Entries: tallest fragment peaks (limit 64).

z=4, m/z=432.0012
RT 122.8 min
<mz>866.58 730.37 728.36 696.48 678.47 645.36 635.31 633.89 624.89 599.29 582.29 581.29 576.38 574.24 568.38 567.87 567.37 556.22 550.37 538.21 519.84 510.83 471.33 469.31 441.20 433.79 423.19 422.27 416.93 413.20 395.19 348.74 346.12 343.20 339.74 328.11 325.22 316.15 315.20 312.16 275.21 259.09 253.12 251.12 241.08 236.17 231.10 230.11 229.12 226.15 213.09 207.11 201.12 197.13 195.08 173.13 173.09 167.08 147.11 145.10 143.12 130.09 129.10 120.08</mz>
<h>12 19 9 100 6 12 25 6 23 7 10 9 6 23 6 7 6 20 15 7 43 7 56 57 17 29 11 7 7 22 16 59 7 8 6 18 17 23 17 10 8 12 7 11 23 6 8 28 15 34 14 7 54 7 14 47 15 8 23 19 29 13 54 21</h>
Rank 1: EESIDLTAGIPKPVKK
Estimated probability: 99%
Modified residues: none
Chemical formula: C77H133N19O25
Bonds covered: 11 of 15
Order not fixed by the main ion series: G9-I10, P11-K12, P13-V14
Explained peaks: y6 at 696.48, y6^2+ at 348.74, y9^2+ at 469.31, y4 at 471.33, int(SI) at 201.12, y1-H2O at 129.10, int(SI-CO) at 173.13, y10^2+ at 519.84, int(PK) at 226.15, y8^2+ at 433.79, int(TAG) at 230.11, b5 at 574.24, y12-H2O^2+ at 624.89, y1 at 147.11, int(SID) at 316.15, b2-H2O at 241.08, b5-H2O at 556.22, int(TA-CO) at 145.10, b3-H2O at 328.11, int(KPV) at 325.22, b4-H2O at 441.20, int(PKPVK) at 550.37, int(ID) at 229.12, int(TA) at 173.09, y1-NH3 at 130.09, y8 at 866.58, b2 at 259.09, y2 at 275.21, a2 at 231.10, int(LTAG) at 343.20, b3 at 346.12, y10-H2O^2+ at 510.83, y11-H2O^2+ 13C at 567.87, int(PV) at 197.13, int(PKPV) at 422.27, y11^2+ at 576.38, y4^2+ at 236.17, y12^2+ at 633.89, y11-H2O^2+ at 567.37

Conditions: Experimental condition: organism: Synechococcus; treatment: cyanophage infection. The proteins were cleaved with trypsin. The measurements used Q Exactive as the mass spectrometer and HCD for fragmentation.